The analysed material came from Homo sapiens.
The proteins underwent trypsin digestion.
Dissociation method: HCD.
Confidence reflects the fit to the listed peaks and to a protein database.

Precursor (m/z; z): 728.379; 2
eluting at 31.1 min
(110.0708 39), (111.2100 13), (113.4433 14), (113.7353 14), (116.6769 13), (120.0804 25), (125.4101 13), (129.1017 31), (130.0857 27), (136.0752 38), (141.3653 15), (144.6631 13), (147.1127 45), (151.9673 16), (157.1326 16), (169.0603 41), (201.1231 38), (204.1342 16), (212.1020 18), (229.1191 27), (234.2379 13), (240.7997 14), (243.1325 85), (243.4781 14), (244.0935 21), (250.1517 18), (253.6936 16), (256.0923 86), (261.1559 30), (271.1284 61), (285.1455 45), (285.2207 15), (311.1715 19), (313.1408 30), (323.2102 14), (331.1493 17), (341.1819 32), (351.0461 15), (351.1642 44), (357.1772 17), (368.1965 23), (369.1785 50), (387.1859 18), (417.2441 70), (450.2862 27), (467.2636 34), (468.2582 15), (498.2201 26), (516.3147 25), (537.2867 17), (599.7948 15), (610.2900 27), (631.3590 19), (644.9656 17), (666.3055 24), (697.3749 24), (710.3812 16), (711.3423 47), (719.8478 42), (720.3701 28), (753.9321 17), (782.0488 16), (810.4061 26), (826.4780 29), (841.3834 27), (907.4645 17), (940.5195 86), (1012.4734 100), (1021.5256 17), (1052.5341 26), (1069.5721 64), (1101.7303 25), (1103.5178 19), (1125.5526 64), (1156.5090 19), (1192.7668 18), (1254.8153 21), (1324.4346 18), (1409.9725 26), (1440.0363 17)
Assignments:
147.1127  y1
261.1559  y2
417.2441  y4
516.3147  y5
826.4780  y8
940.5195  y9
1069.5721  y10
387.1859  b4
129.1017  y1-H2O
130.0857  y1-NH3
710.3812  y7-NH3
1052.5341  y10-NH3
169.0603  b2-H2O
256.0923  b3-H2O
369.1785  b4-H2O
498.2201  b5-H2O
311.1715  internal NVP
357.1772  internal LEN
467.2636  internal PNVGV
Potential peptides:
* [Acetyl]-SGSLENVPNVGVNK - almost certain, 99%
Modified residues: acetylation on the N-terminus | Molecular formula: C61H102N18O23 | Intensity explained: 32% | Bond coverage: 7 of 13 | Protein's organism: Homo sapiens | Order not fixed by the main ion series: S1-L4, V7-N9, G11-V12